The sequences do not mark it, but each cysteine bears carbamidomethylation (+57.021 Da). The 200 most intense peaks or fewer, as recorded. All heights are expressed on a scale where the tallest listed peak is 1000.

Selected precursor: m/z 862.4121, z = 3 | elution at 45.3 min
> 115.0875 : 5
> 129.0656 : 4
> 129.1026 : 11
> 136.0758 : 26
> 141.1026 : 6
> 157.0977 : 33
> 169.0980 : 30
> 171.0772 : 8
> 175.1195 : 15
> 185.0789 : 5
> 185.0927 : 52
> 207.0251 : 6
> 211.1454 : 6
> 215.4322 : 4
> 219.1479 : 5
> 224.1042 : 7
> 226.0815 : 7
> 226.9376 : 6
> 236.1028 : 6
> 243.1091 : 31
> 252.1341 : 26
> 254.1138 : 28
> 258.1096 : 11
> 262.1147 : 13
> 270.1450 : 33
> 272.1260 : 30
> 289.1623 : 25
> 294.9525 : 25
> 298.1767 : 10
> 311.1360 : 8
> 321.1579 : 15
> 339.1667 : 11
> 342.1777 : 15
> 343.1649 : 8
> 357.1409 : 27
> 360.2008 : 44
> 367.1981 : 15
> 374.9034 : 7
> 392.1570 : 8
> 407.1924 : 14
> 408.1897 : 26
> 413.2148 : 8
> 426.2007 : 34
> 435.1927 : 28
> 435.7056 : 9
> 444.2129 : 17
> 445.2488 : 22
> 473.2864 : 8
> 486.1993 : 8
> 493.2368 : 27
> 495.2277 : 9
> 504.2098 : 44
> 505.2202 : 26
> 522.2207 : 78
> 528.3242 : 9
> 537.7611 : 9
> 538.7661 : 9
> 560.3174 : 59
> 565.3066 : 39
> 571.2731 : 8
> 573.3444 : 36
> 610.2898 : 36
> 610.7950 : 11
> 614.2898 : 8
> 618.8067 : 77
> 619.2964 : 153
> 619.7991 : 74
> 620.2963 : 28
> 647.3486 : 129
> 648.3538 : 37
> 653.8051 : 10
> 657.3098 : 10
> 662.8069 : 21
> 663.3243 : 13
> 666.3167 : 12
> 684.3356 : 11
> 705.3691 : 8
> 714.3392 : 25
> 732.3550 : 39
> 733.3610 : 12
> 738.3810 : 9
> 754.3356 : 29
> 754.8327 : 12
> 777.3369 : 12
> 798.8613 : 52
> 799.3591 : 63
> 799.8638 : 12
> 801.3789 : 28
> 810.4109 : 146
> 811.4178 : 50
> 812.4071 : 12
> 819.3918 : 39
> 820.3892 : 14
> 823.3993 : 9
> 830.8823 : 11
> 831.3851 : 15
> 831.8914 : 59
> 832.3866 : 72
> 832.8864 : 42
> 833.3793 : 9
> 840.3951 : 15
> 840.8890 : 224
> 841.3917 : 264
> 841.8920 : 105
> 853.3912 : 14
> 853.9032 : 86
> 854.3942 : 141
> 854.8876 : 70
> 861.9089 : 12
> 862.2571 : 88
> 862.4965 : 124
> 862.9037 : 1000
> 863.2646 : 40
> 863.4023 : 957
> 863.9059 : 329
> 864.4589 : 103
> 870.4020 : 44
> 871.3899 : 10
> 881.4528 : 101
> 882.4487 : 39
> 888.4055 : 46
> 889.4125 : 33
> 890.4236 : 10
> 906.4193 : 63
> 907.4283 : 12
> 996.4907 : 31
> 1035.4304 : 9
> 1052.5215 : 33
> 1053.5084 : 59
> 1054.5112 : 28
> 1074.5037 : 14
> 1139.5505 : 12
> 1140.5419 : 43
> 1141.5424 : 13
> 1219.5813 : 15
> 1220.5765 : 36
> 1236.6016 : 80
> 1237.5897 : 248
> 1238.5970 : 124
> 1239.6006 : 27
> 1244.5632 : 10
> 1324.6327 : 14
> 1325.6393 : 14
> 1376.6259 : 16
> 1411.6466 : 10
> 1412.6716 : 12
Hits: {"PSSYSPLSSPATSSPSGNAYSSLANR": "99%"}
Chemical formula: C109H169N31O42 | Calculated mass: 2584.2041 Da | Share of listed intensity explained: 26% | Protein: Aryl hydrocarbon receptor nuclear translocator 2 (ARNT2, Q9HBZ2) | Observed mass: 2584.214 Da
Fragment ions:
m/z 136.0758: Imm-Y
m/z 157.0977: a2
m/z 175.1195: y1
m/z 185.0927: b2
m/z 243.1091: internal-GNA
m/z 252.1341: internal-PAT-H2O
m/z 254.1138: b3-H2O
m/z 270.1450: internal-PAT
m/z 272.1260: b3
m/z 289.1623: y2
m/z 298.1767: internal-SPL
m/z 343.1649: internal-SSPA
m/z 360.2008: y3
m/z 407.1924: a4
m/z 435.1927: b4
m/z 444.2129: internal-PATSS
m/z 473.2864: y4
m/z 504.2098: b5-H2O
m/z 522.2207: b5
m/z 560.3174: y5
m/z 610.2898: y12-NH3²⁺
m/z 610.7950: y12-NH3²⁺ iso1
m/z 618.8067: y12²⁺
m/z 647.3486: y6
m/z 648.3538: y6 iso1
m/z 653.8051: y13-NH3²⁺
m/z 714.3392: b7-H2O
m/z 732.3550: b7
m/z 733.3610: b7 iso1
m/z 801.3789: b8-H2O
m/z 810.4109: y7
m/z 811.4178: y7 iso1
m/z 819.3918: b8
m/z 820.3892: b8 iso1
m/z 831.8914: y17-NH3²⁺
m/z 832.3866: y17-NH3²⁺ iso1
m/z 832.8864: y17-NH3²⁺ iso2
m/z 840.3951: y17²⁺
m/z 881.4528: y8
m/z 882.4487: y8 iso1
m/z 888.4055: b9-H2O
m/z 889.4125: b9-H2O iso1
m/z 890.4236: b9-H2O iso2
m/z 906.4193: b9
m/z 907.4283: b9 iso1
m/z 1052.5215: y10
m/z 1074.5037: b11
m/z 1139.5505: y11
m/z 1219.5813: y12-NH3
m/z 1236.6016: y12

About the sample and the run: The sample under study is from Homo sapiens. These are HCD spectra.